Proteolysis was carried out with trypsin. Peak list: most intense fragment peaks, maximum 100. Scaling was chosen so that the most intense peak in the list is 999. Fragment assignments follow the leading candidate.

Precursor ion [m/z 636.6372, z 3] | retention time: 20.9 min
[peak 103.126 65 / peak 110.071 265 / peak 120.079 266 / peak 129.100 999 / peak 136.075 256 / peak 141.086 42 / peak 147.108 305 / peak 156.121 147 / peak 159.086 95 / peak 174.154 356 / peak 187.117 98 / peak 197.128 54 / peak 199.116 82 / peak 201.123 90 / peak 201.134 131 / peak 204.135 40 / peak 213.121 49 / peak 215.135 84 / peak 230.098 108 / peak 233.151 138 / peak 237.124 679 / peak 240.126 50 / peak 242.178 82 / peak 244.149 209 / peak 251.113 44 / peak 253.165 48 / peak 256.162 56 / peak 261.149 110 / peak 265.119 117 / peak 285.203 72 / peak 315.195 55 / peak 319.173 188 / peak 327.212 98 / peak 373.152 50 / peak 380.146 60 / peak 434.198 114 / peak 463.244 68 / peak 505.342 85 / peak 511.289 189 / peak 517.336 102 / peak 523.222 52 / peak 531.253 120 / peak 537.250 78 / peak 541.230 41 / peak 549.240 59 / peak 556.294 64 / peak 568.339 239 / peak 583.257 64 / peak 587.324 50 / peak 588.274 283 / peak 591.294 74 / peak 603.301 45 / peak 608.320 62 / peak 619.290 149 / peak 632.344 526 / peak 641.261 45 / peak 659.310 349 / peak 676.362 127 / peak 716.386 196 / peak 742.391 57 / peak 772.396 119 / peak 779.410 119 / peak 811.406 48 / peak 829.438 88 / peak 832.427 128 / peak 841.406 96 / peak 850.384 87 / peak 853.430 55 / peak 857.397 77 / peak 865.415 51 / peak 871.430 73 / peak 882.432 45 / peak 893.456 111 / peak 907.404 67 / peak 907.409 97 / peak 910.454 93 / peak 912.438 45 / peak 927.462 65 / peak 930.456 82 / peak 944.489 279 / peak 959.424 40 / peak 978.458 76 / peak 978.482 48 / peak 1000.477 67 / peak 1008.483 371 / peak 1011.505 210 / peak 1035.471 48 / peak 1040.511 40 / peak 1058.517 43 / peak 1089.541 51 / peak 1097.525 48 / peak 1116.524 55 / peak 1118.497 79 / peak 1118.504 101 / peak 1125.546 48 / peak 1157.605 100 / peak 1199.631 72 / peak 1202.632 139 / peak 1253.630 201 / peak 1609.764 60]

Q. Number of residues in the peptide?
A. Residues: 20.

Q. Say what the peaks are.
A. 319.173: y3 +GSR | 434.198: y4 +D | 531.253: y5 +P | 588.274: y6 +G | 659.310: y7 +A | 772.396: y8 +L | 930.456: y10 +GT | 1058.517: y12 +GA | 850.384: b8 | 907.404: b9 +G | 1035.471: b11 +AG | 1040.511: y12-H2O | 549.240: b6-H2O | 1118.504: b12-H2O | 201.123: a2 | 110.071: imm(H)

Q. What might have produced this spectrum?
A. EVHGGSPWGAGTLAGPDGSR (almost certain)

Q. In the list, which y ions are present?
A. y3, y4, y5, y6, y7, y8, y10 and y12.